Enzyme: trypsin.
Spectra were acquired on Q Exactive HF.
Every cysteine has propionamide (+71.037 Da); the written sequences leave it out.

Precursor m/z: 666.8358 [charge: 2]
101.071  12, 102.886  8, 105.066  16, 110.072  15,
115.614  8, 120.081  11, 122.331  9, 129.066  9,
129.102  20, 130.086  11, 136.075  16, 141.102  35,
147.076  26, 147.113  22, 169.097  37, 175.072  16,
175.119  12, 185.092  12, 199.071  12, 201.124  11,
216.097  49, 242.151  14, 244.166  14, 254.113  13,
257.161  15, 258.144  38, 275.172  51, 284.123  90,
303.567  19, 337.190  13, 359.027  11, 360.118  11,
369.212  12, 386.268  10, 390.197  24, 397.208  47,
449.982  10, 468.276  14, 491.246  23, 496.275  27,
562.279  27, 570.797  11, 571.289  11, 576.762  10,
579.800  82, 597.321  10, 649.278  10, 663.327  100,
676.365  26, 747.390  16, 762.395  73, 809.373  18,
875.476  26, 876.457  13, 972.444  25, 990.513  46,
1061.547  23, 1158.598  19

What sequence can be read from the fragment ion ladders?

The precursor at m/z 666.8358, charge 2+, has a neutral mass of 1331.657 Da.

Take water plus a proton (19.018) as the start and read the y series from the C-terminus:
y1 147.113: +128.095 = K
y2 275.172: +128.059 = Q
y3 390.197: +115.025 = D
y4 491.246: +101.049 = T
y5 562.279: +71.033 = A
y6 663.327: +101.048 = T
y7 762.395: +99.068 = V
y8 875.476: +113.081 = L/I
y9 990.513: +115.037 = D
y10 1061.547: +71.034 = A
y11 1158.598: +97.051 = P
The gap from the last y ion to the whole peptide (MH+) is 174.07, which corresponds to possibly S + S

That gives [174.07 Da]PADLVTATDQK; these steps do not settle the rest. Read L as L or I.

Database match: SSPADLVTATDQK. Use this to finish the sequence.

- SS: calculated 174.064, observed 174.07
Peptide mass: 1331.657 Da (calculated).

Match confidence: 99%
Ions assigned: 101.071 = imm(Q), 129.102 = y1-H2O, 130.086 = y1-NH3, 141.102 = PA-CO internal, 147.076 = a2, 147.113 = y1, 169.097 = PA internal, 175.072 = b2, 185.092 = SP internal, 201.124 = VT internal, 254.113 = b3-H2O, 257.161 = y2-H2O, 258.144 = y2-NH3, 275.172 = y2, 284.123 = PAD internal, 390.197 = y3, 397.208 = PADL internal, 491.246 = y4, 496.275 = PADLV internal, 562.279 = y5, 570.797 = y11-H2O(2+), 571.289 = y11-NH3(2+), 579.800 = y11(2+), 597.321 = PADLVT internal, 663.327 = y6, 762.395 = y7, 875.476 = y8, 990.513 = y9, 1061.547 = y10, 1158.598 = y11